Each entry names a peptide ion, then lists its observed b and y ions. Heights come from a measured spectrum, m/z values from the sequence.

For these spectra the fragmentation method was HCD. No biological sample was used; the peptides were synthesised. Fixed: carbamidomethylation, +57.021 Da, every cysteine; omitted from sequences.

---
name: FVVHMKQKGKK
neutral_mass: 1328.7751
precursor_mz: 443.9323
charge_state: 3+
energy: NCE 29
mz_array: [147.113, 247.144, 492.792, 542.326, 591.861, 847.518]
intensity_array: [0.25, 0.45, 0.53, 1.00, 0.50, 0.20]
ann: ["y1+", "b2+", "y8++", "y9++", "y10++", "y7+"]

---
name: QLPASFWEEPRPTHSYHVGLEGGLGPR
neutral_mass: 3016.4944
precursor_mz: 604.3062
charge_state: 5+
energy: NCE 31
mz_array: [136.589, 165.100, 175.119, 221.642, 242.150, 272.172, 278.664, 329.193, 339.203, 442.277, 477.772, 497.272, 499.299, 546.301, 556.320, 644.006, 644.340, 671.333, 671.349, 685.363, 687.020, 688.662, 730.035, 770.383, 792.061, 798.447, 840.408, 841.084, 855.468, 870.095, 893.774, 948.468, 954.537, 1091.596]
intensity_array: [0.01, 0.04, 0.30, 0.12, 0.44, 0.14, 0.03, 1.00, 0.04, 0.21, 0.02, 0.04, 0.21, 0.21, 0.69, 0.51, 0.58, 0.09, 0.09, 0.39, 0.10, 0.07, 0.46, 0.06, 0.31, 0.13, 0.05, 0.10, 0.63, 0.29, 0.24, 0.05, 0.21, 0.05]
ann: ["y2++", "y3++", "y1+", "y4++", "b2+", "y2+", "y6++", "y3+", "b3+", "y4+", "y10++", "b5+", "y5+", "y11++", "y6+", "y18+++", "b6+", "b11++", "y13++", "y7+", "y19+++", "b17+++", "y20+++", "b13++", "y21+++", "y8+", "b22+++", "y22+++", "y9+", "y23+++", "y24+++", "b26+++", "y10+", "y11+"]

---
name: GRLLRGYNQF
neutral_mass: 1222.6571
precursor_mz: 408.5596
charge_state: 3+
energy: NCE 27
mz_array: [166.086, 214.130, 294.145, 298.703, 327.214, 408.746, 440.298, 465.767, 529.796, 816.484, 930.527]
intensity_array: [0.21, 0.02, 0.01, 0.05, 0.07, 0.23, 0.01, 1.00, 0.45, 0.01, 0.01]
ann: ["y1+", "b2+", "y2+", "b5++", "b3+", "b7++", "b4+", "b8++", "b9++", "b7+", "b8+"]

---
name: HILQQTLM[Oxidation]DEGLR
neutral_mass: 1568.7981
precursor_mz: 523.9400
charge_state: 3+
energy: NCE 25
mz_array: [175.119, 246.650, 251.150, 288.203, 295.151, 310.679, 345.224, 361.203, 364.234, 368.668, 417.745, 425.210, 474.267, 475.734, 491.263, 492.293, 539.763, 548.776, 589.294, 603.793, 613.298, 620.352, 641.808, 660.335, 698.350, 721.399, 736.329, 834.483, 849.413, 950.461, 981.519, 1078.520, 1282.610]
intensity_array: [0.04, 0.07, 0.09, 0.01, 0.01, 0.14, 0.14, 0.34, 0.10, 0.17, 0.05, 0.17, 0.14, 0.06, 0.06, 0.24, 0.03, 0.01, 0.47, 0.01, 0.01, 0.26, 0.01, 0.01, 0.01, 0.28, 1.00, 0.09, 0.27, 0.09, 0.01, 0.01, 0.01]
ann: ["y1+", "b4++", "b2+", "y2+", "y5++", "b5++", "y3+", "b6++", "b3+", "y6++", "b7++", "y7++", "y4+", "y8++", "b8++", "b4+", "y9++", "b9++", "y5+", "y10++", "b10++", "b5+", "b11++", "y11++", "b12++", "b6+", "y6+", "b7+", "y7+", "y8+", "b8+", "y9+", "b11+"]

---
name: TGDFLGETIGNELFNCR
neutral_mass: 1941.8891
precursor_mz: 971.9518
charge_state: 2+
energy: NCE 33
mz_array: [159.076, 175.119, 274.103, 335.150, 421.172, 449.193, 534.256, 561.772, 591.277, 596.261, 612.296, 709.345, 720.320, 821.368, 838.388, 934.452, 952.431, 1009.452, 1105.516, 1122.536, 1223.584, 1234.559, 1352.626, 1409.648, 1522.732, 1669.800]
intensity_array: [0.07, 0.08, 0.72, 0.12, 0.26, 0.24, 0.17, 0.01, 0.05, 0.27, 0.01, 0.22, 0.07, 0.06, 0.12, 0.02, 0.16, 1.00, 0.02, 0.35, 0.51, 0.01, 0.20, 0.87, 0.16, 0.01]
ann: ["b2+", "y1+", "b3+", "y2+", "b4+", "y3+", "b5+", "y9++", "b6+", "y4+", "y10++", "y5+", "b7+", "b8+", "y6+", "b9+", "y7+", "y8+", "b11+", "y9+", "y10+", "b12+", "y11+", "y12+", "y13+", "y14+"]

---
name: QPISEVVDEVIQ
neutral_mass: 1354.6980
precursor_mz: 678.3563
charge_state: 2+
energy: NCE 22
mz_array: [147.076, 260.160, 359.229, 753.414, 868.441, 997.484, 1096.552, 1209.636]
intensity_array: [1.00, 0.75, 0.04, 0.07, 0.06, 0.37, 0.92, 0.65]
ann: ["y1+", "y2+", "y3+", "b7+", "b8+", "b9+", "b10+", "b11+"]

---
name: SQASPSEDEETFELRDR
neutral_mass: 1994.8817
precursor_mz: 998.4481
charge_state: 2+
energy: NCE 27
mz_array: [175.119, 216.098, 287.135, 374.167, 559.331, 597.791, 655.305, 802.321, 811.868, 855.384, 890.903, 936.490, 1060.406, 1194.575, 1309.602, 1821.777]
intensity_array: [1.00, 0.34, 0.21, 0.12, 0.24, 0.59, 0.28, 0.44, 0.53, 0.31, 0.27, 0.26, 0.12, 0.77, 0.17, 0.51]
ann: ["y1+", "b2+", "b3+", "b4+", "y4+", "y9++", "y10++", "b8+", "y13++", "y14++", "y15++", "y7+", "b10+", "y9+", "y10+", "b16+"]

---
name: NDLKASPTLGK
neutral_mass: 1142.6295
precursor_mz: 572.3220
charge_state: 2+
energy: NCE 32
mz_array: [147.113, 204.134, 230.077, 315.166, 317.218, 343.161, 363.693, 401.245, 414.217, 418.266, 457.787, 471.256, 515.319, 542.293, 602.351, 629.325, 673.388, 801.483, 827.426, 914.567, 940.510, 997.531, 1029.594]
intensity_array: [0.16, 0.51, 0.69, 0.05, 0.18, 0.36, 0.01, 0.17, 0.01, 0.03, 0.31, 0.03, 0.42, 0.12, 0.35, 0.11, 1.00, 0.60, 0.10, 0.17, 0.06, 0.03, 0.02]
ann: ["y1+", "y2+", "b2+", "b6++", "y3+", "b3+", "b7++", "y8++", "b8++", "y4+", "y9++", "b4+", "y5+", "b5+", "y6+", "b6+", "y7+", "y8+", "b8+", "y9+", "b9+", "b10+", "y10+"]

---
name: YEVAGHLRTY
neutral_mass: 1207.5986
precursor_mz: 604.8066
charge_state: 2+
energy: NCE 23
mz_array: [182.081, 283.129, 293.113, 373.701, 392.182, 409.219, 439.230, 458.754, 463.219, 463.746, 514.270, 520.240, 523.275, 552.314, 657.299, 689.373, 746.394, 770.383, 817.432, 916.500, 926.484, 1045.542]
intensity_array: [0.11, 0.12, 0.81, 0.05, 0.37, 0.18, 0.17, 1.00, 0.14, 0.07, 0.39, 0.06, 0.31, 0.19, 0.15, 0.19, 0.66, 0.15, 0.82, 0.65, 0.07, 0.08]
ann: ["y1+", "y2+", "b2+", "y6++", "b3+", "y7++", "y3+", "y8++", "b4+", "b8++", "b9++", "b5+", "y9++", "y4+", "b6+", "y5+", "y6+", "b7+", "y7+", "y8+", "b8+", "y9+"]

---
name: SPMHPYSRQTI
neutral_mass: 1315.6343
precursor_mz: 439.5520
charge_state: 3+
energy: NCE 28
mz_array: [132.102, 185.092, 227.099, 233.150, 432.732, 453.191, 501.262, 517.309, 542.753, 566.782, 593.277, 604.341, 615.308, 767.405, 864.457, 1001.516]
intensity_array: [0.08, 0.08, 0.02, 0.02, 0.63, 0.09, 0.25, 0.03, 0.02, 0.19, 0.05, 0.32, 0.48, 0.22, 1.00, 0.04]
ann: ["y1+", "b2+", "b4++", "y2+", "y7++", "b4+", "y8++", "y4+", "b9++", "y9++", "b10++", "y5+", "y10++", "y6+", "y7+", "y8+"]

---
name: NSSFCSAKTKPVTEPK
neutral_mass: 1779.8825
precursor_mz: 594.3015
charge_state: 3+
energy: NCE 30
mz_array: [147.113, 202.082, 244.166, 289.114, 335.692, 373.208, 399.740, 474.256, 514.311, 549.830, 593.346, 670.377, 673.361, 746.895, 769.369, 790.411, 798.472, 833.927, 899.520, 983.425, 1027.615, 1111.520]
intensity_array: [0.06, 0.42, 0.64, 0.04, 0.16, 0.01, 0.02, 0.07, 0.03, 0.04, 0.15, 0.49, 0.34, 0.45, 0.06, 1.00, 0.03, 0.35, 0.06, 0.02, 0.02, 0.02]
ann: ["y1+", "b2+", "y2+", "b3+", "y6++", "y3+", "y7++", "y4+", "y9++", "y10++", "y11++", "y6+", "y12++", "y13++", "b14++", "y14++", "y7+", "y15++", "y8+", "b9+", "y9+", "b10+"]

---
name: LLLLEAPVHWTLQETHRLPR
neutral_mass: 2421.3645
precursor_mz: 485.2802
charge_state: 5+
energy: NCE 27
mz_array: [227.175, 339.712, 340.259, 390.235, 453.344, 454.757, 518.786, 525.283, 558.306, 575.328, 582.386, 590.657, 614.336, 625.852, 657.350, 695.045, 718.891, 732.739, 787.421, 836.955, 885.482, 921.000, 985.521]
intensity_array: [0.62, 0.02, 0.22, 0.09, 0.06, 0.20, 0.30, 0.38, 0.07, 0.12, 0.07, 1.00, 0.70, 0.17, 0.66, 0.43, 0.36, 0.03, 0.21, 0.03, 0.13, 0.03, 0.02]
ann: ["b2+", "y5++", "b3+", "y6++", "b4+", "y7++", "y8++", "y12+++", "y13+++", "y9++", "b5+", "y14+++", "y15+++", "y10++", "y16+++", "y17+++", "y11++", "y18+++", "y12++", "y13++", "y14++", "y15++", "y16++"]

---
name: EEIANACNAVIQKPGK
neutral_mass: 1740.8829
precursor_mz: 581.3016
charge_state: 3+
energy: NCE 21
mz_array: [147.113, 215.145, 259.092, 279.174, 301.187, 335.716, 372.177, 385.250, 420.769, 429.282, 443.214, 477.790, 557.257, 557.341, 557.805, 593.324, 628.294, 650.346, 670.425, 685.864, 742.406, 769.493, 788.324, 806.927, 840.530, 902.367, 954.573, 973.404, 1072.473, 1185.641]
intensity_array: [0.01, 0.01, 0.12, 0.01, 0.04, 0.03, 0.03, 0.02, 0.01, 0.02, 0.01, 0.02, 0.01, 0.03, 0.18, 0.46, 0.01, 0.74, 0.07, 1.00, 0.38, 0.03, 0.01, 0.01, 0.01, 0.01, 0.01, 0.01, 0.01, 0.01]
ann: ["y1+", "y4++", "b2+", "y5++", "y3+", "y6++", "b3+", "y7++", "y8++", "y4+", "b4+", "y9++", "b5+", "y5+", "y10++", "y11++", "b6+", "y12++", "y6+", "y13++", "y14++", "y7+", "b7+", "y15++", "y8+", "b8+", "y9+", "b9+", "b10+", "y11+"]

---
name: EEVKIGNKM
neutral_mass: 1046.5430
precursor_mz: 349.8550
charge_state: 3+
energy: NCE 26
mz_array: [150.058, 225.112, 259.092, 278.153, 281.655, 345.702, 392.196, 395.236, 449.218, 459.758, 562.302, 690.397]
intensity_array: [0.11, 0.02, 0.02, 0.18, 0.06, 1.00, 0.13, 0.49, 0.87, 0.07, 0.55, 0.08]
ann: ["y1+", "y4++", "b2+", "y2+", "y5++", "y6++", "y3+", "y7++", "y4+", "y8++", "y5+", "y6+"]